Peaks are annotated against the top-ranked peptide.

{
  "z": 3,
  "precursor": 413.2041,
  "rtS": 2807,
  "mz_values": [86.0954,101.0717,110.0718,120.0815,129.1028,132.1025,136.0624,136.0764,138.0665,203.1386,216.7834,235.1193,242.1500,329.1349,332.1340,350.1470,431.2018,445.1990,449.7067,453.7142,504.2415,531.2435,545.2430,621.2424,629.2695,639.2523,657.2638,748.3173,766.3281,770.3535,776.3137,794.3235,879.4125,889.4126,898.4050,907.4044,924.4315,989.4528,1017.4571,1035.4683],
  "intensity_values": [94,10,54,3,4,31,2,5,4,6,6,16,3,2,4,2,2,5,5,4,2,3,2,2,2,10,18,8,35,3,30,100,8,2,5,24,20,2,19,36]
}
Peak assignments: 794.3235 [b7]; 86.0954 [immonium L/I]; 110.0718 [immonium H]; 1035.4683 [b9]; 766.3281 [a7]; 132.1025 [y1]; 776.3137 [b7-H2O]; 907.4044 [b8]; 1017.4571 [b9-H2O]; 657.2638 [b6]; 235.1193 [b2]; 101.0717 [immonium Q]; 639.2523 [b6-H2O]; 879.4125 [a8]; 203.1386 [y2]; 136.0764 [immonium Y]; 445.1990 [b8-H2O++]; 332.1340 [b3-H2O]; 242.1500 [internal IQ]; 545.2430 [b10-NH3++]; 350.1470 [b3]; 629.2695 [a6]; 329.1349 [b6++]
Sequence: HPDYGSHIQAL
Match confidence: almost certain, 99%
PTMs: none
Calculated mass: 1236.5887 Da
Intensity explained: 87%
Bond coverage: 7 of 10
Protein match: Catalase (CAT, P04040)
Residues: 486-496

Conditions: Origin (species): Homo sapiens. Take into account that no protease digestion was applied to these peptides. Spectra from orbitrap.